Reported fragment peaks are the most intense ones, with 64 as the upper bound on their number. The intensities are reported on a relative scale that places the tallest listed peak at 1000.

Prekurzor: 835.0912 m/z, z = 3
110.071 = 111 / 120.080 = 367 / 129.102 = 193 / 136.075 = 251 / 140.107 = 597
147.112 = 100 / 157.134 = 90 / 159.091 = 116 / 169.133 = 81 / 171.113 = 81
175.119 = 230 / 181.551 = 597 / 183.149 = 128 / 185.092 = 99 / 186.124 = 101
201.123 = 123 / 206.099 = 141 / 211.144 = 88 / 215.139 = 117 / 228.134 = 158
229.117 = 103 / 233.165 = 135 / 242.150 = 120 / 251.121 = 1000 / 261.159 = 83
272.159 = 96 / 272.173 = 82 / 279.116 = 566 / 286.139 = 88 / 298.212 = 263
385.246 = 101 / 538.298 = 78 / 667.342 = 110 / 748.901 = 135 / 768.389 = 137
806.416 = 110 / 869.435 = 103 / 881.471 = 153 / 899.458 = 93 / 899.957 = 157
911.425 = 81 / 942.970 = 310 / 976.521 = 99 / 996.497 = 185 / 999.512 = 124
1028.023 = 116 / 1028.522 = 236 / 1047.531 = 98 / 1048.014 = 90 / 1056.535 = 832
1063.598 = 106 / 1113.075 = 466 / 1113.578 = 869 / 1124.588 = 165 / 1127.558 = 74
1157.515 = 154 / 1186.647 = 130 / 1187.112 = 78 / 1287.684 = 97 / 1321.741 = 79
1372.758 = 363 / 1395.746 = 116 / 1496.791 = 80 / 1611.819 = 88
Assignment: MFIGGLSWDTSK[+56.0262]KDLTEYLSR 80%
Observed mass: 2502.252 Da
Interpreted peaks: 175.12 = y1, 538.30 = y4, 667.34 = y5, 768.39 = y6, 881.47 = y7, 996.50 = y8, 1124.59 = y9, 1395.75 = y11, 1496.79 = y12, 748.90 = y12²⁺, 1611.82 = y13, 806.42 = y13²⁺, 899.46 = y14²⁺, 942.97 = y15²⁺, 999.51 = y16²⁺, 1028.02 = y17²⁺, 1056.54 = y18²⁺, 1113.08 = y19²⁺, 279.12 = b2, 1047.53 = y18-H2O²⁺, 1048.01 = y18-NH3²⁺, 251.12 = a2, 171.11 = IG internal, 201.12 = LS internal, 215.14 = LT internal, 228.13 = IGG internal, 229.12 = DL internal, 233.17 = FI-CO internal, 261.16 = FI internal, 272.16 = SK[+56.0262] internal, 120.08 = Imm-F, 136.08 = Imm-Y, 159.09 = Imm-W, 899.96 = y14²⁺ 13C, 1028.52 = y17²⁺ 13C, 1113.58 = y19²⁺ 13C

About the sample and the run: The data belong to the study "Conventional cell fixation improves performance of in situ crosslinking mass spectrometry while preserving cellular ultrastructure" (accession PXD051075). Organisms in this study: Escherichia coli and Homo sapiens. Sample details: strain: A549; material: cells; treatment: 4% formaldehyde fixation; dose: 1 mM labeling reagent; time: 30 min labeling; medium: Ham's F-12K with 10% FBS. Enzyme: trypsin. Fragment spectra were generated by HCD and measured on Orbitrap Eclipse.